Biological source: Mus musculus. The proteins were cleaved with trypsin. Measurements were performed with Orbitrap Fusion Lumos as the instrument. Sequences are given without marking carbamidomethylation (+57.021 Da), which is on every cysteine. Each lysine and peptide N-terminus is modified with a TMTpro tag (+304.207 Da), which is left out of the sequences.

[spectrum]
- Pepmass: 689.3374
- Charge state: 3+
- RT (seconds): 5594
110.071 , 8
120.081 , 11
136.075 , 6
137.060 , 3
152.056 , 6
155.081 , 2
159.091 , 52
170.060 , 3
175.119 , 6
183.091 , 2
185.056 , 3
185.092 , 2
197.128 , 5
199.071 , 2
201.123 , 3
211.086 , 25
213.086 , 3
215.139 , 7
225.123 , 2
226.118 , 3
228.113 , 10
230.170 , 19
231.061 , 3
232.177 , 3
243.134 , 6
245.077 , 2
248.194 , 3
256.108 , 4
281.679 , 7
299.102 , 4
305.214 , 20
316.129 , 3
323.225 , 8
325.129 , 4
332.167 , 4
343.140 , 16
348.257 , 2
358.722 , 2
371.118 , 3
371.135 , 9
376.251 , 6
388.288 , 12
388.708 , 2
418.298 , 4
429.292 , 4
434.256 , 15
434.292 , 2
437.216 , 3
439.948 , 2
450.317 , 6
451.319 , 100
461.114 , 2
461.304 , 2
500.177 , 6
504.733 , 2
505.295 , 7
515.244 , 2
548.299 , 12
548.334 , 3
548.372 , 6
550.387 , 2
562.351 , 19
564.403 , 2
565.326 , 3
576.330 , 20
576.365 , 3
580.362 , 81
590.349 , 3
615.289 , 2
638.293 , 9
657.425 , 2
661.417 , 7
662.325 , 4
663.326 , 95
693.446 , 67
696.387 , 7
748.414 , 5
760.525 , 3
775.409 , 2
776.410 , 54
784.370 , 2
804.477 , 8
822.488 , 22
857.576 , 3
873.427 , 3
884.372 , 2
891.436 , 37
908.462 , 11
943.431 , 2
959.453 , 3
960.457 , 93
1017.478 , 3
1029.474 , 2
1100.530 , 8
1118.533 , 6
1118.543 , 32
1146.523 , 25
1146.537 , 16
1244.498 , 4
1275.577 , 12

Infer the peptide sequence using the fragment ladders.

With m/z 689.3374 and charge 3+, the precursor has a neutral mass of 2064.990 Da.

y ladder from the C-terminus, baseline water + proton = 19.018:
y1 451.319: +432.301 = K(+304.21)
y2 580.362: +129.043 = E
y3 693.446: +113.084 = L/I
y4 822.488: +129.042 = E
From the final y ion to the full peptide (MH+): 1243.51 = an unread stretch

Start at 1.007 (a proton) and follow the b series from the N-terminus:
b1 434.256: +433.249 = E with the terminal +304.21
b2 548.299: +114.043 = N
b3 663.326: +115.027 = D
b4 776.410: +113.084 = L/I
b5 891.436: +115.026 = D

Given the precursor mass, the b ion at 891.436 and the y ion at 822.488 break bonds that are 353.08 apart: an unread stretch

Combined: ENDLD(353.08 Da)ELEK. These steps give only the mass of each gap. L is written for L/I.

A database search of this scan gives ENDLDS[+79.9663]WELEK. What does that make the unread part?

353.08: S[+79.9663]W, 353.078 by calculation
Calculated mass 2064.990 Da; observed 2064.990 Da.

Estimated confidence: 99%
Explained peaks:
159.091	imm. W
215.139	internal EL-CO
225.123	internal EL-H2O
243.134	internal EL
281.679	y2-H2O²⁺
305.214	cleaved tag
316.129	internal WE
434.256	b1
434.292	y1-NH3
451.319	y1
548.299	b2
562.351	y2-H2O
580.362	y2
663.326	b3
693.446	y3
748.414	a4
776.410	b4
804.477	y4-H2O
822.488	y4
873.427	b5-H2O
891.436	b5
960.457	b6-H3PO4
1146.537	b7-H3PO4
1275.577	b8-H3PO4